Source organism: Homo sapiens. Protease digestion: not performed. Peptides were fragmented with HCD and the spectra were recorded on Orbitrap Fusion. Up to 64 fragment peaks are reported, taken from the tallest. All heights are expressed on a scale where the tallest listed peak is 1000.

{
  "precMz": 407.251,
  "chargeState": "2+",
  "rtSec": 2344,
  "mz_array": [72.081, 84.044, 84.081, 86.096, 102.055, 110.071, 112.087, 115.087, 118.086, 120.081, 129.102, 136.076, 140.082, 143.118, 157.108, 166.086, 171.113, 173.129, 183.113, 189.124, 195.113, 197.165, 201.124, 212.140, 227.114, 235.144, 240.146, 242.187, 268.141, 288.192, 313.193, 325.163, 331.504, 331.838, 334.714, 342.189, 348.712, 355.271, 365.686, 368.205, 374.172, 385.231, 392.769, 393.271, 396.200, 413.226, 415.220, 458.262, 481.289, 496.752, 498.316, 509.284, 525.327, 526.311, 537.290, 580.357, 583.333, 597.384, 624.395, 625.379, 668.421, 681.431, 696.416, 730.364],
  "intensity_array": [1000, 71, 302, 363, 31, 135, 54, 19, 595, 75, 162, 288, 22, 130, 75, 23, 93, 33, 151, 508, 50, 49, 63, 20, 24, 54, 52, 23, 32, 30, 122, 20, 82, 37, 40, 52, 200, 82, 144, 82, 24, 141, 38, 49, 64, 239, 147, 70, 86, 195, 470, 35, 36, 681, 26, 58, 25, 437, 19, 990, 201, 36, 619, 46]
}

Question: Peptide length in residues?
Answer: 8 amino acid residues.

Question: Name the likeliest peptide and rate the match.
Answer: RQGAIVAV
Confidence: 0.99

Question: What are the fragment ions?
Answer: 72.081 = immonium V | 84.044 = immonium Q-NH3 | 86.096 = immonium L/I | 112.087 = immonium R-NH3 | 118.086 = y1 | 171.113 = y2-H2O | 189.124 = y2 | 268.141 = b2-NH3 | 288.192 = y3 | 313.193 = b6++ | 325.163 = b3-NH3 | 342.189 = b3 | 348.712 = b7++ | 385.231 = a4 | 396.200 = b4-NH3 | 413.226 = b4 | 498.316 = a5 | 509.284 = b5-NH3 | 526.311 = b5 | 597.384 = a6 | 625.379 = b6 | 668.421 = a7 | 696.416 = b7

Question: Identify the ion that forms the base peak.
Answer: m/z 72.081 = immonium V; the immonium ion of valine.